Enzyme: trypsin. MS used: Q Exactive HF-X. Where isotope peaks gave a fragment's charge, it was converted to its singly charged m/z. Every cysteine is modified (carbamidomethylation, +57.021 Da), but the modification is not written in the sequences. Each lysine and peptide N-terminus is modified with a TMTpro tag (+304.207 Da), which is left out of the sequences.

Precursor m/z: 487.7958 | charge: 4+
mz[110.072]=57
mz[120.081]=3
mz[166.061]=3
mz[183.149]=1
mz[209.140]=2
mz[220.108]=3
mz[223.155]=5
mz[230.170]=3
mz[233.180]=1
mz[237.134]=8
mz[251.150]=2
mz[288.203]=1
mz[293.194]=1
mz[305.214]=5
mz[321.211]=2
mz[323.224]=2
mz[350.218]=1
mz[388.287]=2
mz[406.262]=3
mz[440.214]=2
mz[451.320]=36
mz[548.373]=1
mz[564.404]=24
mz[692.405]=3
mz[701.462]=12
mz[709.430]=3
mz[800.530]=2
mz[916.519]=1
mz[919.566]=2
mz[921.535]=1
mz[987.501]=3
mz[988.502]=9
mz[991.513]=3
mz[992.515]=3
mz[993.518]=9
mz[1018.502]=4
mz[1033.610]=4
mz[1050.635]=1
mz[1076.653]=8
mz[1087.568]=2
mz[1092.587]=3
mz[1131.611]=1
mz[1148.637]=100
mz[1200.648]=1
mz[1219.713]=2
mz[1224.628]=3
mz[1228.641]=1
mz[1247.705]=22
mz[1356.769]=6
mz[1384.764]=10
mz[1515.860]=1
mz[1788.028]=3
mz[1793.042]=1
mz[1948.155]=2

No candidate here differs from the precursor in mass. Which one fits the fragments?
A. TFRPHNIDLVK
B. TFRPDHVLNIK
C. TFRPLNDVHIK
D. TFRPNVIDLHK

C. b and y ions matched: 3 for A, 5 for B, 11 for C and 5 for D.

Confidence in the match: 99%
Assigned peaks: Imm-H = 110.072 | Imm-F = 120.081 | VH-CO internal = 209.140 | HI-CO internal = 223.155 | VH internal = 237.134 | HI internal = 251.150 | tag ion = 305.214 | VHI internal = 350.218 | b1 = 406.262 | PLND internal = 440.214 | y1 = 451.320 | y2 = 564.404 | b3-NH3 = 692.405 | y3 = 701.462 | b3 = 709.430 | y4 = 800.530 | b5 = 919.566 | b6 = 1033.610 | b7-NH3 = 1131.611 | b7 = 1148.637 | a8 = 1219.713 | b8 = 1247.705 | a9 = 1356.769 | b9 = 1384.764 | prec = 1948.155